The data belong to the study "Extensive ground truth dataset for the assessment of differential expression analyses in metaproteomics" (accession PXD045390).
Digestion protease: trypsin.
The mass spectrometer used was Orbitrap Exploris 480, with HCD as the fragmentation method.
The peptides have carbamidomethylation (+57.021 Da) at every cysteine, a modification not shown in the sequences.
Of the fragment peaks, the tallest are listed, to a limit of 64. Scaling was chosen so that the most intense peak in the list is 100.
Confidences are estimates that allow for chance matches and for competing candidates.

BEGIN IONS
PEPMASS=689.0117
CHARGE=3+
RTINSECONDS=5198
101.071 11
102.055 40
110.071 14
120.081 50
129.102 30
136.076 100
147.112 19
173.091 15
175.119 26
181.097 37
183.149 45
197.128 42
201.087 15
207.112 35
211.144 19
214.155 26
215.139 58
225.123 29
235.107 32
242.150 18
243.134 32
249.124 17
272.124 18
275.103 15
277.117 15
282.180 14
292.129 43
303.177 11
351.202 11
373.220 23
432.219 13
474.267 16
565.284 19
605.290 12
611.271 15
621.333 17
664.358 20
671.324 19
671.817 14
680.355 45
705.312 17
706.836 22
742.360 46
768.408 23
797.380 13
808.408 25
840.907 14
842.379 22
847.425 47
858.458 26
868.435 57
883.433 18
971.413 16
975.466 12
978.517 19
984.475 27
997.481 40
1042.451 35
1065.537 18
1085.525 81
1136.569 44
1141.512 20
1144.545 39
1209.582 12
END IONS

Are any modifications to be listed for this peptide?
No, nothing to report.

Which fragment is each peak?
immonium Q = 101.071; a1 = 102.055; immonium H = 110.071; y1 = 175.119; a2 = 215.139; b2-H2O = 225.123; b2 = 243.134; PIA internal = 282.180; y2 = 303.177; y3 = 432.219; y12^2+ = 671.324; y6 = 705.312; y13^2+ = 706.836; y14^2+ = 742.360; b16-H2O^2+ = 808.408; y7 = 842.379; y16^2+ = 847.425; y8 = 971.413; y9 = 1042.451; y10 = 1141.512

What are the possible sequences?
ELEPIAASLVAEHASDEQR
Probability correct: 0.99
Probably co-isolated: AYFEGFVSETTK (2+, m/z 689.83): y1 = 147.112; b2 = 235.107; y5 = 565.284; y8 = 868.435; y9 = 997.481; y10 = 1144.545